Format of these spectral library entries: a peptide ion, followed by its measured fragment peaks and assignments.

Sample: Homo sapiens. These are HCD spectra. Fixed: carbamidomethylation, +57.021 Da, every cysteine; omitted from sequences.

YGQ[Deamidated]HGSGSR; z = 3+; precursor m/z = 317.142
102.0917   26 | 110.0716   34 H immonium | 112.0872   1 R-NH3 immonium | 119.0493   23 | 120.0810   3 |
122.0964   1 | 123.1169   6 | 129.1022   6 | 130.0862   3 | 136.0757   100 Y immonium |
137.1164   3 | 141.0658   1 | 147.0440   14 | 147.1126   1 | 156.0768   1 |
158.0923   1 y1-NH3 | 159.0763   3 internal-GQ[Deamidated]-CO | 165.0233   3 | 175.1189   5 y1 | 176.0707   1 |
187.0714   2 internal-GQ[Deamidated] | 187.1077   1 | 195.0876   3 internal-HG | 199.1802   1 | 201.0867   1 |
203.0587   1 | 221.0697   3 | 221.1033   3 | 223.0648   4 | 235.1072   5 |
249.0983   4 | 257.2474   3 | 259.0102   1 | 262.1512   2 y2 | 267.1089   1 internal-Q[Deamidated]H |
277.0206   2 | 288.1084   1 | 291.6408   3 y6-H2O++ | 299.2579   1 | 300.1803   3 |
300.6458   43 y6++ | 306.1192   10 | 319.1727   6 y3 | 324.1295   6 internal-GQ[Deamidated]H | 347.6493   4 |
356.1620   7 y7-H2O++ | 365.1680   1 y7++ | 370.1602   1 | 371.2044   1 | 376.1589   13 |
382.1505   1 | 384.2224   3 | 384.6736   6 y8-H2O++ | 388.2572   1 | 393.6776   40 y8++ |
406.2042   7 y4 | 418.2033   1 | 463.2257   46 y5 | 497.3081   5 | 600.2841   9 y6
Assignment confidence: near certain

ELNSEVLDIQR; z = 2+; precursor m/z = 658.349
120.0808   8 | 129.1023   9 | 130.0865   5 | 147.1130   9 | 157.1087   5 y1-H2O |
158.0924   15 y1-NH3 | 166.0617   4 | 175.1190   100 y1 | 183.1496   5 | 186.1247   5 |
197.1289   10 | 202.0828   4 | 214.1186   8 | 215.1388   17 a2 | 225.1239   5 b2-H2O |
225.1600   23 | 226.1183   4 | 229.1187   4 | 231.0979   3 | 243.1333   3 b2 |
244.1658   11 | 251.1142   3 | 252.1002   3 | 253.1552   6 | 258.1091   3 |
269.1245   23 | 287.1351   27 | 300.1566   3 | 304.1617   8 | 308.1971   31 |
310.1757   7 | 314.0979   3 | 315.1306   2 | 326.2076   15 | 328.1694   3 |
336.1920   41 | 339.1683   4 b3-H2O | 354.2025   27 | 388.1833   5 | 398.2039   3 |
414.2356   3 | 416.2606   11 y3 | 465.2353   12 | 531.2902   7 y4 | 587.3105   4 |
604.3099   2 | 613.2826   4 | 613.3288   18 | 621.7776   3 | 623.3224   4 |
639.3455   12 | 644.3724   17 y5 | 743.4405   22 y6 | 811.3384   9 | 872.4837   11 y7 |
875.3637   3 | 887.4542   8 | 911.6598   2 | 959.5137   15 y8 | 1002.4922   6 |
1073.5569   14 y9 | 1103.4745   3 | 1104.4773   4 | 1186.6331   3 y10
Assignment confidence: near certain

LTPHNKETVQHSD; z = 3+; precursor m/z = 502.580
110.0711   48 H immonium | 125.1069   17 | 134.0446   8 y1 | 142.1219   72 | 152.1063   43 |
162.1020   7 | 166.0604   22 | 169.1326   17 | 181.0960   12 | 187.1432   82 a2 |
207.1225   9 internal-PH-CO | 209.0908   14 | 215.1381   36 b2 | 217.1070   13 | 221.0759   26 y2 |
225.0972   11 internal-HS | 235.1178   100 internal-PH | 249.0959   12 | 252.1080   13 internal-HN | 281.0498   14 |
299.0600   52 | 303.6516   7 | 340.1241   25 y3-H2O | 344.9738   9 | 349.1611   10 internal-PHN |
358.1342   50 y3 | 386.8563   7 | 387.1907   9 | 392.8593   10 | 398.8521   11 y10+++ |
415.0358   12 | 419.2012   7 | 425.2000   26 | 431.2037   42 y11+++ | 451.1577   8 |
468.1765   15 y4-H2O | 469.1662   16 y4-NH3 | 486.1925   14 y4 | 487.7416   15 | 491.2360   8 |
492.7376   9 | 493.2334   8 | 520.7404   8 | 522.2634   12 | 527.7576   7 |
529.2460   11 y9++ | 531.2543   8 | 536.2661   23 | 571.2759   8 | 579.7772   12 |
585.2598   10 y5 | 588.2866   14 | 588.7741   23 y10-H2O++ | 597.7756   37 y10++ | 602.7687   9 |
637.2935   19 y11-H2O++ | 646.3008   43 y11++ | 686.3076   20 y6 | 701.8234   8 | 815.3510   9 y7 |
837.4172   15 | 934.4696   9 | 1039.4677   8 y9-H2O | 1057.4858   21 y9
Assignment confidence: near certain